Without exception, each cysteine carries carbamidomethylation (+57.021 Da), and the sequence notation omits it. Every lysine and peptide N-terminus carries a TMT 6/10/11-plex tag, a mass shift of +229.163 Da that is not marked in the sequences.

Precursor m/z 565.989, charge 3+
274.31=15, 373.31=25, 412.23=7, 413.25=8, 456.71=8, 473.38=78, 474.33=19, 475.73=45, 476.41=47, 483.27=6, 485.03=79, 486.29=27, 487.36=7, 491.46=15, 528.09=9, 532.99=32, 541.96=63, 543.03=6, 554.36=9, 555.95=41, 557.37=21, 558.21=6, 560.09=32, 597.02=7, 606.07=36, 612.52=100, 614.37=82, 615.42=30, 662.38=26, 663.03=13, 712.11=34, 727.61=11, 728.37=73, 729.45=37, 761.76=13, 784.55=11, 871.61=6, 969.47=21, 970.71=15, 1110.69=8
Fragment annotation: 274.31 (y2); 373.31 (y3); 486.29 (y4); 557.37 (y5); 614.37 (y6); 727.61 (y7); 784.55 (y8); 871.61 (y9); 485.03 (y10++); 728.37 (b4); 413.25 (b5++); 456.71 (b6++); 969.47 (b7); 541.96 (b8++); 606.07 (b10++); 662.38 (b11++); 712.11 (b12++); 761.76 (b13++); 532.99 (b8-H2O++); 597.02 (b10-H2O++); 560.09 (precursor-H2O+++); 487.36 (y4 13C); 558.21 (y5 13C); 615.42 (y6 13C); 729.45 (b4 13C)
What it could be:
  MFGYPSGLGALVVR, probability 99%
PTMs: only the fixed ones | Formula: C76[13C]4H127N18[15N]O19S | Share of listed intensity explained: 63% | Cleavages seen: 10 of 13 | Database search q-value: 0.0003 | Source protein: Molybdenum cofactor sulfurase (PAPYR_1951, A0ABQ8USH1) | Location: 362-375 | Species: Paratrimastix pyriformis | Order not fixed by the main ion series: M1-Y4

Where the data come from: The analysed material came from Paratrimastix pyriformis. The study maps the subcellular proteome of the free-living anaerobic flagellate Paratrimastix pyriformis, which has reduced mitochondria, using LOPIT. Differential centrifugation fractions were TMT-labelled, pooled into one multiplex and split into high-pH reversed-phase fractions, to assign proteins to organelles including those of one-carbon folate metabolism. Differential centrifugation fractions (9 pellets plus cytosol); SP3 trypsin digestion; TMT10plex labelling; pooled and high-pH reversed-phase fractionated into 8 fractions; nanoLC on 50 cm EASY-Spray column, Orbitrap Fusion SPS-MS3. Sample conditions: material: cells; tmt channels: differential centrifugation subcellular fractions (LOPIT). The enzyme used for digestion was trypsin. Fragmentation by CID; spectra measured on Orbitrap Fusion. Fragment masses are of low resolution, good to about 0.5 m/z.